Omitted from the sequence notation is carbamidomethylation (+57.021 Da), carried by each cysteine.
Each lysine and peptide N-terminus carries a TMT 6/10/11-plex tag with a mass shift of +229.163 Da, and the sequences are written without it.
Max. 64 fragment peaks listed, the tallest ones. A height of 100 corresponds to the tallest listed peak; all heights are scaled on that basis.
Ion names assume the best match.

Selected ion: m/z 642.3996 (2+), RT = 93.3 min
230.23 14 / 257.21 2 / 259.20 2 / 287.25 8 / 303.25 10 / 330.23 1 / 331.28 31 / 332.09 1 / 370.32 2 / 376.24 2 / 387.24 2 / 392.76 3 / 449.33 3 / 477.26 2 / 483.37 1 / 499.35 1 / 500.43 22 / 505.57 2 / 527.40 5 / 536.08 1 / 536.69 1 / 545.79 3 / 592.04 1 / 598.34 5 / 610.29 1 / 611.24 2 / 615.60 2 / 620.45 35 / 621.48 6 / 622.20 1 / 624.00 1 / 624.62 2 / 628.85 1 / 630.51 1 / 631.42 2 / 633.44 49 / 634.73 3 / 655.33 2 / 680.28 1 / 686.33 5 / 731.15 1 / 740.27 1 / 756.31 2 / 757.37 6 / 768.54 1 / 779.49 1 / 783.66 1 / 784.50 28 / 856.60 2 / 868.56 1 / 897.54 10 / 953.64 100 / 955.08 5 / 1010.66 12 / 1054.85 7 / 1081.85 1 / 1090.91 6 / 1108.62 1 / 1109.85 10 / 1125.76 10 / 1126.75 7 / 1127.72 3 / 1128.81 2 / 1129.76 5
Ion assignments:
m/z 303.25: a1
m/z 331.28: b1
m/z 500.43: y4
m/z 527.40: b3
m/z 598.34: b4
m/z 633.44: prec-H2O^2
m/z 655.33: b5
m/z 686.33: y6
m/z 757.37: y7
m/z 784.50: b6
m/z 856.60: y8
m/z 897.54: b7
m/z 953.64: y9
m/z 1010.66: b8
m/z 1109.85: b9
Leading candidate: TPVAGELLVR
How sure: near certain, 99%
Close rivals: none close
Modified residues: only the fixed ones
Formula: C55[13C]4H103N14[15N]O16
Share of listed intensity explained: 64%
Cleavages seen: 9 of 9
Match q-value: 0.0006
Order not shown by the fragments: none

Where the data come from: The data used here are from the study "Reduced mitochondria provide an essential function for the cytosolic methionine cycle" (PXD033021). This one is from Paratrimastix pyriformis. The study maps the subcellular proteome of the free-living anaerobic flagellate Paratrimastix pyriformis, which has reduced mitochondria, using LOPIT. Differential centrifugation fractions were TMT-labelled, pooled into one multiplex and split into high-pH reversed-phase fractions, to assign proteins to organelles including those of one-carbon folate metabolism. Conditions of this sample: material: cells; tmt channels: differential centrifugation subcellular fractions (LOPIT). Peptides were generated by digestion with trypsin. Note that the data were acquired on Orbitrap Fusion with CID fragmentation. Expect fragment mass errors of up to 0.5 m/z.